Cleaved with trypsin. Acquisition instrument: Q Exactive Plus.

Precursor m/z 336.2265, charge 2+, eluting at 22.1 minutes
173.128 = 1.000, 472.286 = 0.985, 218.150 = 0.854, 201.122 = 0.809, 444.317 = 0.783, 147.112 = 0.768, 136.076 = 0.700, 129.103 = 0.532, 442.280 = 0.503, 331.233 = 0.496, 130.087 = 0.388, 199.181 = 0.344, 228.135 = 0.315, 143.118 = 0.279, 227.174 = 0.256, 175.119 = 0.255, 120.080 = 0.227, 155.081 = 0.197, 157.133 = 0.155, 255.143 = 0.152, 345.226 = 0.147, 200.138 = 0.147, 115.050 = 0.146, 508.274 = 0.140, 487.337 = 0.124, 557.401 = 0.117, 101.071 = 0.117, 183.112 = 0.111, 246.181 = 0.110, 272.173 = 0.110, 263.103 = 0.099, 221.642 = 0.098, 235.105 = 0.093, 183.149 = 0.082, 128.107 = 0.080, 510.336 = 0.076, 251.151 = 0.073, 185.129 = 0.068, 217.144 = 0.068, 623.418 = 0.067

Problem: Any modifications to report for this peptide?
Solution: None.

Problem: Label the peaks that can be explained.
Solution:
b2	115.05
y1-18	129.10
y1-17	130.09
y1	147.11
a3	200.14
y2-17	201.12
y2	218.15
b3	228.14
y3	331.23
y4	444.32
y5	557.40

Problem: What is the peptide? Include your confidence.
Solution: {"GGLLIAK": 0.95}

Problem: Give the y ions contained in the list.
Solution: y1, y2, y3, y4 and y5.